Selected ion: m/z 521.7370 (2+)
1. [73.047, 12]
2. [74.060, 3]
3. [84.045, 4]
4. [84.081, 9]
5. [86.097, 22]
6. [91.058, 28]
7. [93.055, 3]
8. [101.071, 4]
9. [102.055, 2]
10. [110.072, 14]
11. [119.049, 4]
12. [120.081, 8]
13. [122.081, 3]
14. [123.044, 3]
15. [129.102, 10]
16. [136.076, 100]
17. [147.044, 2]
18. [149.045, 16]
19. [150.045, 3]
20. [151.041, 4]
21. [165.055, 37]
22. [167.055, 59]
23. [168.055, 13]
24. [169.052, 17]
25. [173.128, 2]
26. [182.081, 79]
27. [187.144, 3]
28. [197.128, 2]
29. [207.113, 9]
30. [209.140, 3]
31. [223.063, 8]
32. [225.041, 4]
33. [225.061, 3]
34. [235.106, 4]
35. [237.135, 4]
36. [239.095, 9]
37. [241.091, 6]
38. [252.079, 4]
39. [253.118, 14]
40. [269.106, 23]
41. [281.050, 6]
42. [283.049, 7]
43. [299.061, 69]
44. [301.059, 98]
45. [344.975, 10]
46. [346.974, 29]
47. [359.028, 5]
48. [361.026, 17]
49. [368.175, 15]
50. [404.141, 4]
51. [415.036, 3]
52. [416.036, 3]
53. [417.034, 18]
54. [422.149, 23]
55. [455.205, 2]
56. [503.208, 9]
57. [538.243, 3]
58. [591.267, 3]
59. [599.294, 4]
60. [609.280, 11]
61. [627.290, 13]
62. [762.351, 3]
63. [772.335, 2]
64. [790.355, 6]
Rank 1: MHVSTAYAY
Probability correct: 99%
Also possible: -
Modifications: none
Chemical formula: C47H67N11O14S
Theoretical neutral mass: 1041.4590 Da
Bond coverage: 6 of 8
Protein: Fatty acyl-CoA reductase 1 (FAR1, Q8WVX9)
Location: 149-157
Taxon: Homo sapiens
Precursor neutral mass: 1041.459 Da
Residues whose order the peaks leave open: M1-H2, T5-A6
Labelled peaks:
136.076: imm Y
182.081: y1
269.106: b2
368.175: b3
253.118: y2
110.072: imm H
627.290: b6
609.280: b6-18
790.355: b7
235.106: y2-18
599.294: a6
538.243: b5-18
74.060: imm T
455.205: b4

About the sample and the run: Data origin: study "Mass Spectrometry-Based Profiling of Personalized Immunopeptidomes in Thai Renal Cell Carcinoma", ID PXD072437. Sample organism: Homo sapiens. Tissue pulverised and lysed; HLA class I complexes immunopurified with W6/32 antibody on Protein G; peptides eluted in 10% acetic acid; offline RP-HPLC into 11 pooled fractions; nano LC-MS/MS on Q Exactive, label-free. The sample: material: kidney tumour tissue; clinical group: renal cell carcinoma; extract: HLA class I immunopeptides (W6/32 immunoprecipitation); fraction: 1. Measurement was carried out with no protease digestion. Measured on Q Exactive HF.